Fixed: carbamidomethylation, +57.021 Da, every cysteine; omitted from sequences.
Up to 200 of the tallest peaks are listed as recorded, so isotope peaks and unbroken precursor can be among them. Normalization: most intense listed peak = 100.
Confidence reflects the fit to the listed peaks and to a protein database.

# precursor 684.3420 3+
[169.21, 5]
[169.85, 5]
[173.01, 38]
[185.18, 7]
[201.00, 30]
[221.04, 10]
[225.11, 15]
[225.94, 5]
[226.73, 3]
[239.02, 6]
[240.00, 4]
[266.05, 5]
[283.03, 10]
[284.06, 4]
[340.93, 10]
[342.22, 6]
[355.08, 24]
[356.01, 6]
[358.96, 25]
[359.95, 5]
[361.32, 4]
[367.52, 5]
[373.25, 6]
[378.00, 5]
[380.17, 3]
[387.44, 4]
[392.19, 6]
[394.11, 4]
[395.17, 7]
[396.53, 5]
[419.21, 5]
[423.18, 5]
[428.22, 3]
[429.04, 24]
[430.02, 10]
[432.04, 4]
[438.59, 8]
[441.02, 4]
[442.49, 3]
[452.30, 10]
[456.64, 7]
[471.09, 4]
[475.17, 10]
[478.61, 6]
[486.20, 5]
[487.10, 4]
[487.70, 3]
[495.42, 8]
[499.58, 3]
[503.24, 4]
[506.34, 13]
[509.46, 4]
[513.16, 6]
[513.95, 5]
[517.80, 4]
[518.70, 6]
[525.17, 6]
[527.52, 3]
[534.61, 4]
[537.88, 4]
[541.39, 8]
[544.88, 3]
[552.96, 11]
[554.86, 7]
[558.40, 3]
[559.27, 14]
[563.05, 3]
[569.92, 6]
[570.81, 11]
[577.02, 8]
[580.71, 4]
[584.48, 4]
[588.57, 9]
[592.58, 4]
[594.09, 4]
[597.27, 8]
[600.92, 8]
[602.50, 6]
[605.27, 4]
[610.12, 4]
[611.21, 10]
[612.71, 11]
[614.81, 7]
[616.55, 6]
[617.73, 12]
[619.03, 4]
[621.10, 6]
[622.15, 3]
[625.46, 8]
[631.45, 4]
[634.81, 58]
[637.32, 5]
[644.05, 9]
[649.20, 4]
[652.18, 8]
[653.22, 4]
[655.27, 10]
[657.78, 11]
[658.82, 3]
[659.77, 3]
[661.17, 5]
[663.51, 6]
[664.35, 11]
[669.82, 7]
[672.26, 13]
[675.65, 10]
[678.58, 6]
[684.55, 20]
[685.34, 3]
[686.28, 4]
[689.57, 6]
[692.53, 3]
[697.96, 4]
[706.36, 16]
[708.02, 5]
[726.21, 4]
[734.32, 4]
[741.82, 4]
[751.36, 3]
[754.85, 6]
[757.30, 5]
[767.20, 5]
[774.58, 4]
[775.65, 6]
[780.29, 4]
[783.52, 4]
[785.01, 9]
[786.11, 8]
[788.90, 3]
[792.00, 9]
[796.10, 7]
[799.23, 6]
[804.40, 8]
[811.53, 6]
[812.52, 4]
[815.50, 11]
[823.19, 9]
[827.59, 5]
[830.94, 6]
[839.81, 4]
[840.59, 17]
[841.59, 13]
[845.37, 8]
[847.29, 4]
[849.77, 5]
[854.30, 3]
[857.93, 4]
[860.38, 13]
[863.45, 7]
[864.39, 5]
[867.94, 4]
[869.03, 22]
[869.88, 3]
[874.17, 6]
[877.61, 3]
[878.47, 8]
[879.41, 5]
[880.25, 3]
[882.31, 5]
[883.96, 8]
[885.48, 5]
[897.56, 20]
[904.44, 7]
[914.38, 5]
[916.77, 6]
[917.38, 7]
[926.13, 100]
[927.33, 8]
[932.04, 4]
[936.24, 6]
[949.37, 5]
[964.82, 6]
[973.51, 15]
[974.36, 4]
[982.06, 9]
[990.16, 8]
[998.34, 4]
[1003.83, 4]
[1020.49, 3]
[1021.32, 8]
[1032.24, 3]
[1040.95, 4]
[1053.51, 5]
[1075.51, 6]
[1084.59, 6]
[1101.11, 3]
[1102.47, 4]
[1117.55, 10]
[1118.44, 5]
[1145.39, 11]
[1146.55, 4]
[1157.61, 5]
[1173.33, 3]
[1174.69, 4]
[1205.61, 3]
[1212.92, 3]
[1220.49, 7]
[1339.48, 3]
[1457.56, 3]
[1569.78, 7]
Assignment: AEGGGGGGR[Label:13C(6)15N(4)]PGAPAAGDGK[Label:13C(6)15N(2)]TEQK[Label:13C(6)15N(2)] 99%
Molecular formula: C63[13C]18H133N21[15N]8O32 | Precursor error: +0.2 ppm | Backbone bonds with an ion: 15 of 22 | Precursor neutral mass: 2050.004 Da | Residues the ladder does not order: A1-E2, G8-R9, P10-G11, G16-D17, G18-K19, T20-E21, Q22-K23
Fragment annotation: 173.01 -> a2 | 201.00 -> b2 | 283.03 -> y2 | 355.08 -> b9²⁺ or b5-NH3 | 429.04 -> b6 | 475.17 -> y9²⁺ | 486.20 -> b7 | 513.16 -> y4 | 559.27 -> y11²⁺ | 617.73 -> y21³⁺ | 664.35 -> b17-H2O²⁺ | 672.26 -> y14²⁺ | 706.36 -> y6 | 840.59 -> y18²⁺ | 863.45 -> b11 | 864.39 -> b11 M+1 | 869.03 -> y19²⁺ | 878.47 -> y8 | 879.41 -> y8 M+1 | 897.56 -> y20²⁺ | 926.13 -> y21²⁺ | 1020.49 -> y10 | 1102.47 -> b14 | 1117.55 -> y11 | 1118.44 -> y11 M+1

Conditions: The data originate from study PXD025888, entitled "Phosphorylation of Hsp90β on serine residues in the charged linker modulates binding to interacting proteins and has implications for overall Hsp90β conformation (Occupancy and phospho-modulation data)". This one is from Homo sapiens. The experiment used Orbitrap Fusion as its mass spectrometer. MS2 resolution: low (0.5 m/z tolerance).